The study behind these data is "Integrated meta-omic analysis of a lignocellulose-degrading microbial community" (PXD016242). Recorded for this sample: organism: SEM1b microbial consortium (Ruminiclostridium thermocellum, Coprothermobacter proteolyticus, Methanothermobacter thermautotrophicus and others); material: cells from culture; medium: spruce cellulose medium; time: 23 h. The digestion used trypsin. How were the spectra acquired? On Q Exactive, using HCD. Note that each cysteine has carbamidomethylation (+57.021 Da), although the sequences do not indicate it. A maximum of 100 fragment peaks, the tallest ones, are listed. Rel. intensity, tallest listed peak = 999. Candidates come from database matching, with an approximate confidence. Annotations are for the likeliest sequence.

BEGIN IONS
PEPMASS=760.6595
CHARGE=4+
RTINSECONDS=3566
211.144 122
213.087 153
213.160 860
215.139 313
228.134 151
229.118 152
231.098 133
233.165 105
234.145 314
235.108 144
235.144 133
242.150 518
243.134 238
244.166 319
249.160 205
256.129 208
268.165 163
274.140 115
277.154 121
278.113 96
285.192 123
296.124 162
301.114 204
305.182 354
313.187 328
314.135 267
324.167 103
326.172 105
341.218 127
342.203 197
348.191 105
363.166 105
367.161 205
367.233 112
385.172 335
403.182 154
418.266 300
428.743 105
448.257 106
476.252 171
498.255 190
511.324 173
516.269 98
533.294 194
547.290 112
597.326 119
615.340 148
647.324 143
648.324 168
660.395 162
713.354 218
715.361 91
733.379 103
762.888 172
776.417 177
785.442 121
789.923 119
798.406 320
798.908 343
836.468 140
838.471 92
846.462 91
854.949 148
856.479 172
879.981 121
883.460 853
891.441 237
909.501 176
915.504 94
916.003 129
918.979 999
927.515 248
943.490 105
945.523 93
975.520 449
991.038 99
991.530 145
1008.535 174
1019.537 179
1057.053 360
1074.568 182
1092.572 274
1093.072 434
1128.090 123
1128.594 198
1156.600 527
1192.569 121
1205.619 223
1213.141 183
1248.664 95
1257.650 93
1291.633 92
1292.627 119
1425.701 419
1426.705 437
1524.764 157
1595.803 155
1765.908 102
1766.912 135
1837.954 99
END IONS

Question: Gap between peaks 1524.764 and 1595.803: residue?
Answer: They sit 71.039 apart, and that matches alanine (A) (residue mass 71.037).

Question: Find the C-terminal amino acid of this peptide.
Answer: Lysine (K)

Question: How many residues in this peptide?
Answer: Residues: 29.

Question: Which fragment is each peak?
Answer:
y3	305.182
y4	418.266
y5	533.294
y6	648.324
y7	776.417
y8	891.441
y9	1019.537
y10	1205.619
y12	1425.701
y12++	713.354
y13	1524.764
y13++	762.888
y14	1595.803
y14++	798.406
y15++	854.949
y16	1765.908
y16++	883.460
y17++	918.979
y18++	975.520
y19++	1057.053
y20++	1092.572
y21++	1128.090
y22++	1156.600
y23++	1213.141
y24++	1248.664
b2	213.160
b3	342.203
b6	615.340
b8	785.442
b9	856.479
b10	927.515
y5-NH3	516.269
b6-H2O	597.326
b9-H2O	838.471
b10-H2O	909.501
int(ET-H2O)	213.087
int(IE-CO)	215.139
int(AVG)	228.134
int(DI)	229.118
int(ET)	231.098
int(AY)	235.108
int(ALG)	242.150
int(IE)	243.134
int(YL-CO)	249.160
int(TTA-H2O)	256.129
int(TTA)	274.140
int(YL)	277.154
int(ALGA)	313.187
int(GLAV)	341.218
int(AYL)	348.191
int(GAAY)	363.166
int(ETTA)	403.182
y14++ iso1	798.908
y20++ iso1	1093.072
y21++ iso1	1128.594
y12 iso1	1426.705
y16 iso1	1766.912

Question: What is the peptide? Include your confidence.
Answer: VIETTALGAAYLAGLAVGYWKDKN(+0.98)DISAK
Estimated probability: 98%
Other candidates: none

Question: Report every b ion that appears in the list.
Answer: b2, b3, b6, b8, b9 and b10.

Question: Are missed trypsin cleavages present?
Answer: missed=2; after K21 and K23.